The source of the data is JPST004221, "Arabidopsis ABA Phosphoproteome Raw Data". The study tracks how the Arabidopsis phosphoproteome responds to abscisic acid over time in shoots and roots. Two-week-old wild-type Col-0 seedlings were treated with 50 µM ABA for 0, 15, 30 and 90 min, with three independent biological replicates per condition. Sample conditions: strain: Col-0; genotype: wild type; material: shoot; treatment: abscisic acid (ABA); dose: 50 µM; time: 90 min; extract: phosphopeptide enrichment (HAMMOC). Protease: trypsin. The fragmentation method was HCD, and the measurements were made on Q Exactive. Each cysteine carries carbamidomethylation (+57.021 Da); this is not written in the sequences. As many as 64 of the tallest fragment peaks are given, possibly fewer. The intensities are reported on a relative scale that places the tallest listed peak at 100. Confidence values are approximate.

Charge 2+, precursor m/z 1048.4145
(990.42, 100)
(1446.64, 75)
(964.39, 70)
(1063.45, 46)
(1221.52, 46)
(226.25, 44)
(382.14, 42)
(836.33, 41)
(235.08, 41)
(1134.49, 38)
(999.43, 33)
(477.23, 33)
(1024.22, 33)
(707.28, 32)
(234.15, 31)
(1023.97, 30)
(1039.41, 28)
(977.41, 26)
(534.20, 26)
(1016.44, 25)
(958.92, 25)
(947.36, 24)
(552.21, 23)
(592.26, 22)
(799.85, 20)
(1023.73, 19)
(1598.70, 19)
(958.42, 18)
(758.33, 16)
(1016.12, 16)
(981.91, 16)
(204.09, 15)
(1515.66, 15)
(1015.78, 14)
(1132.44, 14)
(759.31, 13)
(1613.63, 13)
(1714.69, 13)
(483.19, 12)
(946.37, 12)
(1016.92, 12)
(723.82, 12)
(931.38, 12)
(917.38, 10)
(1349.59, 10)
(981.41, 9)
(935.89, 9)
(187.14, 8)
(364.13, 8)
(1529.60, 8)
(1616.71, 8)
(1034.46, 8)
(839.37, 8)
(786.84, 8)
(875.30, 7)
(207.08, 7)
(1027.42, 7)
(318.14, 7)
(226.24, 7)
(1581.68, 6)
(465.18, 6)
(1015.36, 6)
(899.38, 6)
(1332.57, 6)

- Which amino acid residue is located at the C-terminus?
  That is lysine (K).

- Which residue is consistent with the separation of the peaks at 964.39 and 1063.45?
  The two peaks differ by 99.06; this matches valine (V), residue mass 99.07.

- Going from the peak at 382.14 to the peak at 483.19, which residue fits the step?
  Measured gap 101.05 versus residue mass 101.05: a match to threonine (T).

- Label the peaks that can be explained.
  234.15 -> y2 +SK, 477.23 -> y5 +GGE, 592.26 -> y6 +D, 707.28 -> y7 +D, 836.33 -> y8 +E, 964.39 -> y9 +Q, 1063.45 -> y10 +V, 1134.49 -> y11 +A, 1221.52 -> y12 +S, 1349.59 -> y13 +Q, 1446.64 -> y14 +P, 723.82 -> y14^2, 1613.63 -> y15 +S(+79.97), 1714.69 -> y16 +T, 931.38 -> y17^2 +F, 235.08 -> b2 +M(+15.99)S, 382.14 -> b3 +F, 483.19 -> b4 +T, 875.30 -> b7 +S(+79.97)PQ, 1132.44 -> b10 +SAV, 946.37 -> y9-H2O, 947.36 -> y9-NH3, 1515.66 -> y15-H3PO4, 758.33 -> y15-H3PO4^2, 1616.71 -> y16-H3PO4, 318.14 -> b3-CH4SO, 364.13 -> b3-H2O, 465.18 -> b4-H2O, 552.21 -> b5-H3PO4, 1015.36 -> b9-H2O, 1034.46 -> b10-H3PO4, 207.08 -> a2, 999.43 -> p-H3PO4^2, 1039.41 -> p-H2O^2

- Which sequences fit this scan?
  M(+15.99)SFTS(+79.97)PQSAVQEDDGGESK
Certainty: very strong

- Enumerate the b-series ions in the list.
  b2, b3, b4, b7 and b10.

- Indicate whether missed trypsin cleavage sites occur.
  Missed sites: 0.

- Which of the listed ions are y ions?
  y2, y5, y6, y7, y8, y9, y10, y11, y12, y13, y14, y15, y16 and y17.